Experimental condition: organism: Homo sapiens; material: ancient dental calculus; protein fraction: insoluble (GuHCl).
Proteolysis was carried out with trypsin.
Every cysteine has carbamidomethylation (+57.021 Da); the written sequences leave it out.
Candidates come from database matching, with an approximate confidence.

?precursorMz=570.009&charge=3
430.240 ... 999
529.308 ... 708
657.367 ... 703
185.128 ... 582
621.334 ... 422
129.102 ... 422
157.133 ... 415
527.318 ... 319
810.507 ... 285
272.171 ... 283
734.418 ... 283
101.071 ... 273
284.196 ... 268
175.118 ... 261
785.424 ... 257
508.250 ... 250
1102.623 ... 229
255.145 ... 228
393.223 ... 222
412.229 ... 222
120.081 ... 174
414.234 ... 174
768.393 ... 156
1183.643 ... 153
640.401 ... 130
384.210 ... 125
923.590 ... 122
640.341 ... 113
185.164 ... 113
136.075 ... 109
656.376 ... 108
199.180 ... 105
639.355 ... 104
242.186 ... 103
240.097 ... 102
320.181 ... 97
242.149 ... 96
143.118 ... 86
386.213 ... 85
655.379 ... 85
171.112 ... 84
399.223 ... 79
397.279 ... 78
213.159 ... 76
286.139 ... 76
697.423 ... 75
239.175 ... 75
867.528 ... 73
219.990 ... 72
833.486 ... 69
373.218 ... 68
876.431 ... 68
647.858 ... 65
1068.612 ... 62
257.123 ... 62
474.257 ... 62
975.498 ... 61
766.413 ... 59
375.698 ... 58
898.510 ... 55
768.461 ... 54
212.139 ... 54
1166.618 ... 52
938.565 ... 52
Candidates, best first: no reliable match
Precursor neutral mass: 1707.005 Da